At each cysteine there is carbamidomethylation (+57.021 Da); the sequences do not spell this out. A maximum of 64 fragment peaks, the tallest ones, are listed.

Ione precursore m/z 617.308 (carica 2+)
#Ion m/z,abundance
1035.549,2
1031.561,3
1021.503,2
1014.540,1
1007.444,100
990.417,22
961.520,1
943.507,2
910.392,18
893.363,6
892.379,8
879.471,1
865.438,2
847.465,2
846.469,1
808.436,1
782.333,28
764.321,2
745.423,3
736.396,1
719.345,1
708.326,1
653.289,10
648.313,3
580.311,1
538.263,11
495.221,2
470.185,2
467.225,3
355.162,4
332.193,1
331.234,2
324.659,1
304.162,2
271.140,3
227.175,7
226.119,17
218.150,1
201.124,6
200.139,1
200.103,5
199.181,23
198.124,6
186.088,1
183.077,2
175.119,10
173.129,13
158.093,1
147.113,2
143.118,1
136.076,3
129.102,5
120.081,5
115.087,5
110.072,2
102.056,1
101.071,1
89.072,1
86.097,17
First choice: LLPQEDAYER (confidence 0.99)
Molecular formula: C54H84N14O19
Backbone bonds with an ion: 8 of 9
Matched peaks: [(1007.444, "y8"), (782.333, "y6"), (199.181, "a2"), (990.417, "y8-NH3"), (910.392, "y7"), (86.097, "imm L/I"), (226.119, "internal-PQ"), (538.263, "y4"), (175.119, "y1"), (653.289, "y5"), (892.379, "y7-H2O"), (227.175, "b2"), (893.363, "y7-NH3"), (198.124, "internal-PQ-CO"), (355.162, "internal-PQE"), (467.225, "y3"), (136.076, "imm Y"), (470.185, "internal-PQED"), (304.162, "y2"), (764.321, "y6-H2O"), (495.221, "y8-H2O++"), (158.093, "y1-NH3"), (101.071, "imm Q"), (102.056, "imm E")]

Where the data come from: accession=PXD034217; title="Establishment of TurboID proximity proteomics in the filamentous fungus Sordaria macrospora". Organism of origin: Sordaria macrospora. The proteins were cleaved with trypsin. Instrument used: Q Exactive HF. These are deconvoluted peaks, so an ion of higher charge, the precursor included, can appear at its 1+ m/z.